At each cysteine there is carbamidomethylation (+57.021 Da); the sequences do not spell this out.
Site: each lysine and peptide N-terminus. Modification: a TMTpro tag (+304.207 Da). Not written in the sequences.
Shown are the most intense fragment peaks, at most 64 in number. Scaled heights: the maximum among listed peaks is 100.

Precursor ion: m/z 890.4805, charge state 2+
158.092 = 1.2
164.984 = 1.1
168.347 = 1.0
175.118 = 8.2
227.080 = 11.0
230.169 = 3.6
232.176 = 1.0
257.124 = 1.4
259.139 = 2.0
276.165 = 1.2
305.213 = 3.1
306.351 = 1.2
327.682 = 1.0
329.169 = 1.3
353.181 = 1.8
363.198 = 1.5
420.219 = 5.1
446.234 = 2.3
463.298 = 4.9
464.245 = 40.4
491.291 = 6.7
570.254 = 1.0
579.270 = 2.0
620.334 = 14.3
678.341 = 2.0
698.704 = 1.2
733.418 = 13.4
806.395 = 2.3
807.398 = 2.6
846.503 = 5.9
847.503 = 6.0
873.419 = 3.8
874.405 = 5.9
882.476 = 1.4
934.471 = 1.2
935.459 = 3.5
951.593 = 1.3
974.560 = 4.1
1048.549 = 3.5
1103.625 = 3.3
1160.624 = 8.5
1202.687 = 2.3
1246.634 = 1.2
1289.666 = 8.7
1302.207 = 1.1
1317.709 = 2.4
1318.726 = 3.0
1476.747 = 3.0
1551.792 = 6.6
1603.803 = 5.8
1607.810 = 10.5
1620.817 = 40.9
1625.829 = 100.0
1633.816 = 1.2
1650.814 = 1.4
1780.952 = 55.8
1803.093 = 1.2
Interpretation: WELLQQVDTSTR (firm, 99%)
Modifications: only the fixed ones; Chemical formula: C72[13C]7H127N19[15N]2O25; Precursor mass error: -1.3 ppm; Bonds covered: 11 of 11; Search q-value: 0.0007; Measured neutral mass: 1778.946 Da
Explained peaks:
175.118  y1 +R
276.165  y2 +T
363.198  y3 +S
464.245  y4 +T
579.270  y5 +D
678.341  y6 +V
806.395  y7 +Q
1160.624  y10 +LLQ
1289.666  y11 +E
491.291  b1 +W
620.334  b2 +E
733.418  b3 +L
846.503  b4 +L
974.560  b5 +Q
158.092  y1-NH3
259.139  y2-NH3
446.234  y4-H2O
463.298  a1
305.213  whole tag
847.503  b4 iso1

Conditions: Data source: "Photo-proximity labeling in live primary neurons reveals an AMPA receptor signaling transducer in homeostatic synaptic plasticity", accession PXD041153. The sample originates from Rattus norvegicus. Sample conditions: material: primary neurons. Proteolytic enzyme: trypsin. Measured on Orbitrap Exploris 480. Note that fragments of known charge are reported as if singly charged.